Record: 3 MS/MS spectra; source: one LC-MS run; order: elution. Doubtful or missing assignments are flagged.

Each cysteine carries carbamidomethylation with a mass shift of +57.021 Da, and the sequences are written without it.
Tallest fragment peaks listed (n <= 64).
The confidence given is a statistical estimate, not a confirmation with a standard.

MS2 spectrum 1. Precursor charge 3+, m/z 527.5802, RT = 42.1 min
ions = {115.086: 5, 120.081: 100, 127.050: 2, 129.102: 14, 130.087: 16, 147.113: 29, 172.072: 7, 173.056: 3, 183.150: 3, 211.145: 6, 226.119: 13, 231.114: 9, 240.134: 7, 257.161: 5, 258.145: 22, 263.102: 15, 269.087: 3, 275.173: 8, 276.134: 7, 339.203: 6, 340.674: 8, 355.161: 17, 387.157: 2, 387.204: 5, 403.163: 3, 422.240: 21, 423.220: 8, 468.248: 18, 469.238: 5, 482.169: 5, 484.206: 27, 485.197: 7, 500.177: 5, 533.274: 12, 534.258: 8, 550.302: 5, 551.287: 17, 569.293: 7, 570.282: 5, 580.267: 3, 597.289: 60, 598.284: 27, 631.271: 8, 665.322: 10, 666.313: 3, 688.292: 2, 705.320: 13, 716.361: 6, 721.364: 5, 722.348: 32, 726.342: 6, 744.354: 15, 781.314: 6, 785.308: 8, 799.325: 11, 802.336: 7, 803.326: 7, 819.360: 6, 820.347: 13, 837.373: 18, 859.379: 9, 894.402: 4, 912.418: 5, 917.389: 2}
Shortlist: {"IPQEEFDGN[Deamidated]QFQK": "35%", "IPQEEFDGNQ[Deamidated]FQK": "30%", "LPQEEFDGNQ[Deamidated]FQK": "30%"}
Peak labels (first sequence):
- 120.081: immonium F
- 129.102: y1-H2O
- 130.087: y1-NH3
- 147.113: y1
- 173.056: internal-DG
- 183.150: a2
- 211.145: b2
- 226.119: internal-PQ
- 257.161: y2-H2O
- 258.145: y2-NH3
- 263.102: internal-FD
- 275.173: y2
- 276.134: internal-QF
- 339.203: b3
- 355.161: internal-PQE
- 422.240: y3
- 468.248: b4
- 484.206: y8-NH3^2
- 533.274: y4-NH3
- 550.302: y4
- 569.293: a5
- 580.267: b5-NH3
- 597.289: b5
- 631.271: internal-PQEEF
- 665.322: y5
- 705.320: y6-NH3
- 716.361: a6
- 722.348: y6
- 726.342: b6-H2O
- 744.354: b6
- 819.360: y7-H2O
- 820.347: y7-NH3
- 837.373: y7
- 859.379: b7

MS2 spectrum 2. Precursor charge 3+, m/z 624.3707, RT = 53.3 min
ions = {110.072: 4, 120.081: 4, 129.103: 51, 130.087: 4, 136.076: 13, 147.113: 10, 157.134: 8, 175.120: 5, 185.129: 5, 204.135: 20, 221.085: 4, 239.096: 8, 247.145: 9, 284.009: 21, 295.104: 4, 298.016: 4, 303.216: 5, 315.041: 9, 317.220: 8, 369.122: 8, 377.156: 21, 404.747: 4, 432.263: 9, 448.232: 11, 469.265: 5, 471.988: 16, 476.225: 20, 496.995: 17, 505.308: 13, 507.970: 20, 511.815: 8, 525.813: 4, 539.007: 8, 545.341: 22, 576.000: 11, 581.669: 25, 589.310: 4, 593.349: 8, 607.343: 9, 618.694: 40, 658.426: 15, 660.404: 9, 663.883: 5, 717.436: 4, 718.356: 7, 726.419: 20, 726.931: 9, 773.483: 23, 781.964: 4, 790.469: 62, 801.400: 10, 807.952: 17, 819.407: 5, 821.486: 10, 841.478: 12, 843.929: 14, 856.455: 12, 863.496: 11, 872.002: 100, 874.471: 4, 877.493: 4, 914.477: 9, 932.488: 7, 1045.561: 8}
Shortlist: {"KYFQRITLYLIERK": "99%"}
Share of listed intensity explained: 47%
Source protein: Interferon alpha-10 (IFNA10, P01566)
Peak labels:
- 120.081: immonium F
- 129.103: y1-H2O
- 130.087: y1-NH3
- 136.076: immonium Y
- 147.113: y1
- 303.216: y2
- 432.263: y3
- 469.265: b7^2
- 525.813: b8^2
- 545.341: y4
- 581.669: y13^3
- 607.343: b9^2
- 618.694: precursor-NH3^3
- 658.426: y5
- 663.883: b10^2
- 781.964: y12-NH3^2
- 790.469: y12^2
- 821.486: y6
- 863.496: y13-NH3^2
- 872.002: y13^2

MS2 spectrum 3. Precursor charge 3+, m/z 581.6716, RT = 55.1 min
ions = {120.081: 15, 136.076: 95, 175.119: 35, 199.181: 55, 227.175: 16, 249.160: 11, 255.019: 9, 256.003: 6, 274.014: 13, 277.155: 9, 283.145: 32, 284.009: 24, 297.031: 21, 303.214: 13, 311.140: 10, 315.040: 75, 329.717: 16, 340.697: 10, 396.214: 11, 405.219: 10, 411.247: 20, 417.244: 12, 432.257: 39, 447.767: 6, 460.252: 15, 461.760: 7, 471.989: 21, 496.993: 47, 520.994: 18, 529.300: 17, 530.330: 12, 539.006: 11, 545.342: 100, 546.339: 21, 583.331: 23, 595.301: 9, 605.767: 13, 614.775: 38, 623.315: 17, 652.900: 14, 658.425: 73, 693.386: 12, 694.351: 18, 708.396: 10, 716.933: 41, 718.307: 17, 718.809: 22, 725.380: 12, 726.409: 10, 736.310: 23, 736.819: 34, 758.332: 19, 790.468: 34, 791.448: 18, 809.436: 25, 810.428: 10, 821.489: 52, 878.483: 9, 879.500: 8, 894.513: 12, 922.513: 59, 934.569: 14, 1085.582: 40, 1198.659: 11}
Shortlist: {"YFQRITLYLIERK": "99%"}
Share of listed intensity explained: 55%
Source protein: Interferon alpha-10 (IFNA10, P01566)
Peak labels:
- 120.081: immonium F
- 136.076: immonium Y
- 199.181: internal-LI-CO
- 227.175: internal-LI
- 249.160: internal-LY-CO
- 277.155: internal-LY
- 283.145: a2
- 303.214: y2
- 311.140: b2
- 329.717: y5^2
- 396.214: b6-H2O^2
- 405.219: b6^2
- 411.247: y6^2
- 432.257: y3
- 461.760: b7^2
- 545.342: y4
- 595.301: b4
- 652.900: y10^2
- 658.425: y5
- 708.396: b5
- 716.933: y11^2
- 790.468: y12^2
- 809.436: b6
- 821.489: y6
- 922.513: b7
- 934.569: y7
- 1085.582: b8
- 1198.659: b9

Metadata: The biological material was derived from Homo sapiens. Proteins were cut into peptides with trypsin. Method used for fragmentation: HCD.